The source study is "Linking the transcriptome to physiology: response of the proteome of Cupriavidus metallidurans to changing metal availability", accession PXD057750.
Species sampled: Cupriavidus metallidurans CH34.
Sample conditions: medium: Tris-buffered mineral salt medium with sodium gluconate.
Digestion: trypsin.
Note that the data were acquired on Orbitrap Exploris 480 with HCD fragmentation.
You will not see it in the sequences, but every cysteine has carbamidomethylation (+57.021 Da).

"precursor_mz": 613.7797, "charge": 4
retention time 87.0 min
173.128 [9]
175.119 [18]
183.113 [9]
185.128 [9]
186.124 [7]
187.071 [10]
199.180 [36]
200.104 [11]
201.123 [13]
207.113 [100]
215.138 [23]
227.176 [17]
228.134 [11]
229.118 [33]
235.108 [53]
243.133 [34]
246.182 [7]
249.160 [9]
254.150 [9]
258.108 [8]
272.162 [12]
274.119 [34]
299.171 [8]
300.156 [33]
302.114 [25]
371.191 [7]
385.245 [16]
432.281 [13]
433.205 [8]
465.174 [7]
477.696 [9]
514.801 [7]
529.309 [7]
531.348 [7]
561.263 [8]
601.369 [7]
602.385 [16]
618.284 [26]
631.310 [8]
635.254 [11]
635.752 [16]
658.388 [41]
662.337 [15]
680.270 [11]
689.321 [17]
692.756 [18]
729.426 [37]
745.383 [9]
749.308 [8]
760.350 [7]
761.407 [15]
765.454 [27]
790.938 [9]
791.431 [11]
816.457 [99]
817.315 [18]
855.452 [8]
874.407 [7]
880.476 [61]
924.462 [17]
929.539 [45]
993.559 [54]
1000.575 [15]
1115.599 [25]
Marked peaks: 175.12 y1 +R, 680.27 y5, 817.32 y6 +H, 477.70 y7²⁺ +H, 635.25 y10²⁺ +GEE, 692.76 y11²⁺ +D, 749.31 y12²⁺ +L, 227.18 b2 +LI, 274.12 y4-H2O²⁺, 199.18 a2, 635.75 y10²⁺ iso1
Sequence: LIIEIDEELDGEEHHDETCR (confidence 0.90)
Modifications: only the fixed ones
Calculated monoisotopic mass: 2451.0860 Da
Matched intensity: 15%
Bonds covered: 8 of 19
Taxon: Cupriavidus metallidurans
Observed mass: 2451.090 Da
Order not fixed by the main ion series: I3-E8, G11-E13, D16-C19
Likely interfering peptide: AYLDYAVSVVK (2+), giving 235.11 b2, 246.18 y2, 432.28 y4, 531.35 y5, 602.39 y6, 765.45 y7, 880.48 y8, 993.56 y9